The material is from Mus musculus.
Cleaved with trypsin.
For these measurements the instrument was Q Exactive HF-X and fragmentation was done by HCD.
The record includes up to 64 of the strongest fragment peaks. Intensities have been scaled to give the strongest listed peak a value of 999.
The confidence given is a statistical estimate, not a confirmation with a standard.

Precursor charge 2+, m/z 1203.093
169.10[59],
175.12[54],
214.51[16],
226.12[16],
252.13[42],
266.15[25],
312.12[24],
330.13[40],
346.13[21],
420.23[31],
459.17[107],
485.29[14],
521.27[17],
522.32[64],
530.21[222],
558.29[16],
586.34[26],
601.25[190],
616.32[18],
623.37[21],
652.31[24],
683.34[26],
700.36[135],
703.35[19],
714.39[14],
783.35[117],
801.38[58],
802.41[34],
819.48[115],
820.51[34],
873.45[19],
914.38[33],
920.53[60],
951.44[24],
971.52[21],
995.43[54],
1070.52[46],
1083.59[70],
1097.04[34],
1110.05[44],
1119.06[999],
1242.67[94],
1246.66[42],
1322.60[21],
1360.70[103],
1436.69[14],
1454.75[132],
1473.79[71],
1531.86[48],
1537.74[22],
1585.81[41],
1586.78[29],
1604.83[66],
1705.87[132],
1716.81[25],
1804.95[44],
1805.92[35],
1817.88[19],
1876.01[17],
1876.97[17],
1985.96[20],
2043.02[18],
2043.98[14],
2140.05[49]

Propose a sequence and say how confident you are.
PAPPGPATMMPDGTLGLTPPTTER (99%)

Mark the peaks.
175.12  y1
700.36  y6
971.52  y9
1242.67  y12
1454.75  y14
1585.81  y15
1716.81  y16
1817.88  y17
1985.96  y19
2140.05  y21
1070.52  y21²⁺
1119.06  y22²⁺
169.10  b2
266.15  b3
420.23  b5
951.44  b10
683.34  y6-NH3
1110.05  y22-H2O²⁺
1586.78  b17-H2O
226.12  internal GPA
252.13  internal PPG
521.27  internal PPGPAT

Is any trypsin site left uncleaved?
None present.

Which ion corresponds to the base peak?
m/z 1119.06: y22²⁺, the last 22 residues (PPGPATMMPDGTLGLTPPTTER), charge 2+.

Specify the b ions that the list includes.
b2, b3, b5 and b10.